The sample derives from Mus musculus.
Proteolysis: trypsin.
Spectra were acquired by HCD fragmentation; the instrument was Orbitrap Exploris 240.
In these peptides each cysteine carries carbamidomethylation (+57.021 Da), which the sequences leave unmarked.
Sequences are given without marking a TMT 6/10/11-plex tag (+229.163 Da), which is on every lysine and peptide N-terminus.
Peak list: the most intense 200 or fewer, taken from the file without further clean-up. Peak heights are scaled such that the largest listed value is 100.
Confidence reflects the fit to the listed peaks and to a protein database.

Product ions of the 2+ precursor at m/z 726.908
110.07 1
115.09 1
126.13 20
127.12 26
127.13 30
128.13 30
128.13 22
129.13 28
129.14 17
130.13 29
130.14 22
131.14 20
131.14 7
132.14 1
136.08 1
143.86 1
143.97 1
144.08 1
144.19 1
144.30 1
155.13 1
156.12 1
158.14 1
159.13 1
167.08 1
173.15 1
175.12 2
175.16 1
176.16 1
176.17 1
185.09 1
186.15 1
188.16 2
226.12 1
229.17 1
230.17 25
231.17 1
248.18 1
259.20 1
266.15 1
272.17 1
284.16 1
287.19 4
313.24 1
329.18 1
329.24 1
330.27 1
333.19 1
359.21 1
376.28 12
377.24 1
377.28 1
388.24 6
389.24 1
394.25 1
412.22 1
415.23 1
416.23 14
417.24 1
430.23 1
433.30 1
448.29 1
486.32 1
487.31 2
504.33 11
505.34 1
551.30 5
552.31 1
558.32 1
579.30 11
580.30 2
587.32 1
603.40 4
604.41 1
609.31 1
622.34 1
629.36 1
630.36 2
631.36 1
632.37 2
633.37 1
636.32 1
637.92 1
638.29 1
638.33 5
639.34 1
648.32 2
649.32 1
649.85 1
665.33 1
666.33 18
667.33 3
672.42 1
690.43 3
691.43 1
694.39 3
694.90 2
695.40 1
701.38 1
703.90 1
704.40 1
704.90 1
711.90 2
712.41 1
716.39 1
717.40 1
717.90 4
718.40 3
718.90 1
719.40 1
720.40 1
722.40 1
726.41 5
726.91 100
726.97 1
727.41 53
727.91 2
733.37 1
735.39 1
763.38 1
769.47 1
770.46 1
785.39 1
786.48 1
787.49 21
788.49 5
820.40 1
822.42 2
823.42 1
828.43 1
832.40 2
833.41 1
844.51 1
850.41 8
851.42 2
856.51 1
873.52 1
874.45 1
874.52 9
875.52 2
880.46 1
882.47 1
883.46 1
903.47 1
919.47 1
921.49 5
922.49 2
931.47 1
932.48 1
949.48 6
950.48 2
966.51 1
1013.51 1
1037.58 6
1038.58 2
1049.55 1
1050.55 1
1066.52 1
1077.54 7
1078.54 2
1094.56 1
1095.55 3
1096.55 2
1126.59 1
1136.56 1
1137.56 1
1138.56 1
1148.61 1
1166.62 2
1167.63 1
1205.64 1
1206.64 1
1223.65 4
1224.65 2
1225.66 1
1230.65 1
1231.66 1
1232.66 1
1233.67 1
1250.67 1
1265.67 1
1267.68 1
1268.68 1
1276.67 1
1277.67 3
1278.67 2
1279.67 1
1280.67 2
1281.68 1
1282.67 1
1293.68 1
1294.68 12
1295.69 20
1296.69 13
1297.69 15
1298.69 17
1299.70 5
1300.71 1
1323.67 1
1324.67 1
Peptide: GEYSPSVQK
P(correct): 99%
Not ruled out: none
Mods: only the fixed ones | Bonds covered: 8 of 8 | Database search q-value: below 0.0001 | From protein: Uricase (Uox, P25688) | Position in protein: 228-236 | Order not fixed by the main ion series: none
What each peak is: p^2 = 726.91 | p^2 isotope = 727.41 | reporter = 128.13 | reporter = 127.13 | reporter = 130.13 | reporter = 129.13 | reporter = 127.12 | tag ion = 230.17 | reporter = 130.14 | reporter = 128.13 | y5 = 787.49 | reporter = 126.13 | reporter = 131.14 | b4 = 666.33 | reporter = 129.14 | b2 = 416.23 | y1 = 376.28 | b3 = 579.30 | y2 = 504.33 | y6 = 874.52 | b6 = 850.41 | reporter = 131.14 | b8 = 1077.54 | b7 = 949.48 | a2 = 388.24 | y7 = 1037.58 | a4 = 638.33 | y5 isotope = 788.49 | a7 = 921.49 | a3 = 551.30 | y3 = 603.40 | p-18^2 = 717.90 | b1 = 287.19 | p-18^2 isotope = 718.40 | b4 isotope = 667.33 | y4 = 690.43 | b7 isotope = 950.48 | a6 = 822.42 | b6 isotope = 851.42 | p^2 2nd isotope = 727.91 | b8 isotope = 1078.54 | b4-18 = 648.32 | y2-17 = 487.31 | y6 isotope = 875.52 | b3 isotope = 580.30 | y7 isotope = 1038.58 | b6-18 = 832.40 | a7 isotope = 922.49 | y8 = 1166.62 | b2 isotope = 417.24 | b7-18 = 931.47 | a4 isotope = 639.34 | tag ion isotope = 231.17 | a8 = 1049.55 | a3 isotope = 552.31 | a1 = 259.20 | y1 isotope = 377.28 | int(PSVQ) = 412.22 | y3 isotope = 604.41 | y2 isotope = 505.34 | p-18^2 2nd isotope = 718.90 | y2-18 = 486.32 | y5-17 = 770.46 | y8 isotope = 1167.63 | immonium Y = 136.08 | b5 = 763.38 | int(SP) = 185.09 | y4 isotope = 691.43 | y5^2 = 394.25 | y5-18 = 769.47 | reporter isotope = 132.14 | int(SP-18) = 167.08 | a2 isotope = 389.24 | int(PSV) = 284.16 | y6-18 = 856.51 | a6 isotope = 823.42 | p-18^2 3rd isotope = 719.40 | a8 isotope = 1050.55 | b4-18 isotope = 649.32 | a5 = 735.39 | y8-18 = 1148.61 | b6-18 isotope = 833.41 | y4-18 = 672.42 | b7-18 isotope = 932.48 | int(PSV-18) = 266.15